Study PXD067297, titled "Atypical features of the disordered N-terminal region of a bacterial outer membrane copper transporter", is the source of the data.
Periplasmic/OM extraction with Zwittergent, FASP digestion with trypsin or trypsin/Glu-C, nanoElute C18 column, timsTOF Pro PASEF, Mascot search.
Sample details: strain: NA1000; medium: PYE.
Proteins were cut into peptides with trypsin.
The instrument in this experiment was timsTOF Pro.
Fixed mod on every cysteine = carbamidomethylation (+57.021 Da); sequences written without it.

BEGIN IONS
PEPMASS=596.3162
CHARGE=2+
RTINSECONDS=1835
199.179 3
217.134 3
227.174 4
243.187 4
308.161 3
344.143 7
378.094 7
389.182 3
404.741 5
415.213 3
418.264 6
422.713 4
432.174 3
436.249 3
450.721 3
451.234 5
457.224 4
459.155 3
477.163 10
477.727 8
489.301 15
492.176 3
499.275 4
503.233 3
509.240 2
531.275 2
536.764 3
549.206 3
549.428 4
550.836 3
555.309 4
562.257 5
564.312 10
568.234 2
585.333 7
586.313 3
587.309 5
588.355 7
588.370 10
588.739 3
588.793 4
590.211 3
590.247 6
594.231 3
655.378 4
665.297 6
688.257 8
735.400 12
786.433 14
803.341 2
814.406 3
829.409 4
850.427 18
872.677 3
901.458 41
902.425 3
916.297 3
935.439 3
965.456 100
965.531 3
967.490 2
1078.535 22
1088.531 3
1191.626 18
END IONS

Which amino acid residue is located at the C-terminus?
K, that is, lysine.

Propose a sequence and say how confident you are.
{"LIDDM[Oxidation]VASALK": "99%"}

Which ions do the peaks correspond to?
199.18 = a(2) | 227.17 = b(2) | 344.14 = IDD internal | 378.09 = DDM[Oxidation] internal | 418.26 = y(4) | 457.22 = b(4) | 477.16 = DDM[Oxidation]V internal | 489.30 = y(5) | 564.31 = precursor-64^2 | 587.31 = precursor-18^2 | 588.37 = y(6) | 735.40 = y(7) | 786.43 = y(8)-64 | 850.43 = y(8) | 901.46 = y(9)-64 | 965.46 = y(9) | 1078.54 = y(10) | 1191.63 = precursor

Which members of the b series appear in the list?
b2 and b4.

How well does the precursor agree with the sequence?
The computed m/z is 596.3181; the error is therefore -3.2 ppm.